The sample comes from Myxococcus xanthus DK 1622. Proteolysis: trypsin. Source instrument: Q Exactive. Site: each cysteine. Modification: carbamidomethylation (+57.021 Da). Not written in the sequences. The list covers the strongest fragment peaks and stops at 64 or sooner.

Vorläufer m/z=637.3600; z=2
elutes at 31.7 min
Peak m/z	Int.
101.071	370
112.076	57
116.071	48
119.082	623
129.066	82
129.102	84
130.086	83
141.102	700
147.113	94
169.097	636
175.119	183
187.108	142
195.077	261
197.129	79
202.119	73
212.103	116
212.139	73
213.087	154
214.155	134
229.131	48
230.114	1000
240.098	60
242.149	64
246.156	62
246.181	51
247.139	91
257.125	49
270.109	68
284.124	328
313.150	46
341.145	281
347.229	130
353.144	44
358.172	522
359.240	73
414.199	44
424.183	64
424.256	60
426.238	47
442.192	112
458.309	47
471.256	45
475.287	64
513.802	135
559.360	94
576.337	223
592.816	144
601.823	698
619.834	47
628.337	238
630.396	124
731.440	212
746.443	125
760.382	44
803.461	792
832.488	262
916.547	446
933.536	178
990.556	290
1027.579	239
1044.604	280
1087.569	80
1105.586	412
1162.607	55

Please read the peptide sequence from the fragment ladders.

The neutral mass calculated from the precursor m/z 637.3600 and charge 2+ is 1272.705 Da.

y fragments, read from the C-terminus, starting with one water and one proton (19.018):
y1 147.113: +128.095 = K
y2 246.181: +99.068 = V
y3 347.229: +101.048 = T
y4 475.287: +128.058 = Q
y5 576.337: +101.050 = T
y7 746.443: +170.106 = maybe A + V, or G + L/I; order not shown
y8 803.461: +57.018 = G
y9 916.547: +113.086 = L/I
y10 1044.604: +128.057 = Q
From the last y ion up to MH+: 229.11 = maybe Q + T; order not shown

b series read N-terminus first; origin at a proton (1.007):
b2 230.114: +229.107 = maybe Q + T; order not shown
b3 358.172: +128.058 = Q
b4 471.256: +113.084 = L/I

Putting the steps together: [gap 229.107]QLG[gap 170.106]TQTVK. This is not a full sequence. Leu and Ile weigh the same, so both are written L.

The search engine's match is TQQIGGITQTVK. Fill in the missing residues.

229.107 Da is TQ, whose residues add up to 229.106.
170.106 Da is GI, whose residues add up to 170.106.
The whole peptide comes to 1272.704 Da, against 1272.705 measured.

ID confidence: 0.99
Matched peaks: b2 230.114, y8 803.461, b3 358.172, y9 916.547, imm(Q) 101.071, b3-NH3 341.145, y10 1044.604, y10-NH3 1027.579, y5 576.337, b2-NH3 213.087, y10-H2O(2+) 513.802, y3 347.229, y7 746.443, b2-H2O 212.103, y1 147.113, y1-H2O 129.102, y1-NH3 130.086, a2 202.119, y4 475.287, y2 246.181, b4 471.256